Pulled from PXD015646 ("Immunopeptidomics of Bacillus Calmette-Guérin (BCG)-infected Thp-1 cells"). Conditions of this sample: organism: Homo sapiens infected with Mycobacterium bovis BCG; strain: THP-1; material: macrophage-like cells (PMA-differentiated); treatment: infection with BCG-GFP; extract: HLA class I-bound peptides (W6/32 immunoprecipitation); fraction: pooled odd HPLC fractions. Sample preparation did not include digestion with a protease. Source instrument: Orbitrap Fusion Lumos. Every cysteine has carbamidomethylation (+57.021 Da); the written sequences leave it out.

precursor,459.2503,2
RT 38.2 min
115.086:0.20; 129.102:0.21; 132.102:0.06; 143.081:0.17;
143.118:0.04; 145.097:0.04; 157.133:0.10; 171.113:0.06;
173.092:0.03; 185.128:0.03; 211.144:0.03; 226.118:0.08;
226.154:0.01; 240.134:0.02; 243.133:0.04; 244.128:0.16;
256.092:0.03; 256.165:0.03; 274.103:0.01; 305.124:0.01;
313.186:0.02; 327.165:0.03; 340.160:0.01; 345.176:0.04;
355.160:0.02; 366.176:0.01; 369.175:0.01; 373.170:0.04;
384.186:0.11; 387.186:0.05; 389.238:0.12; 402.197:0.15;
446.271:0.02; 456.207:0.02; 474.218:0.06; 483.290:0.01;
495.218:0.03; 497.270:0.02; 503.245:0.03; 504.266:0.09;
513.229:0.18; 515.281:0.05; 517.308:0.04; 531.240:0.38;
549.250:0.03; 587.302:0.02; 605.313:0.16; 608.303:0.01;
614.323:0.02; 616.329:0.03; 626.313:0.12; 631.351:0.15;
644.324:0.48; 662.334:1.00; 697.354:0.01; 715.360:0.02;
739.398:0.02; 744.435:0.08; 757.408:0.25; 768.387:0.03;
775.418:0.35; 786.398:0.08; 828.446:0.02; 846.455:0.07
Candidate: AALGTDKEL
How sure: 50%
Next best: AAIGTDKEL (50%)
I/L variants: identical fragment masses.
Precursor neutral mass: 916.486 Da
What each peak is for the leading candidate: 662.334 -> y6, 644.324 -> y6-18, 775.418 -> y7, 757.408 -> y7-18, 115.086 -> a2, 143.081 -> b2, 605.313 -> y5, 244.128 -> int. DK, 402.197 -> int. GTDK, 389.238 -> y3, 157.133 -> int. AL-28, 504.266 -> y4, 786.398 -> b8, 846.455 -> y8, 132.102 -> y1, 474.218 -> int. TDKE, 171.113 -> int. LG, 387.186 -> int. LGTD, 345.176 -> int. TDK, 143.118 -> int. LG-28, 373.170 -> int. DKE, 243.133 -> y2-18, 256.165 -> b3, 768.387 -> b8-18, 327.165 -> int. TDK-18, 256.092 -> int. GTD-18, 185.128 -> int. AL, 587.302 -> y5-18, 828.446 -> y8-18, 355.160 -> int. DKE-18, 313.186 -> b4, 274.103 -> int. GTD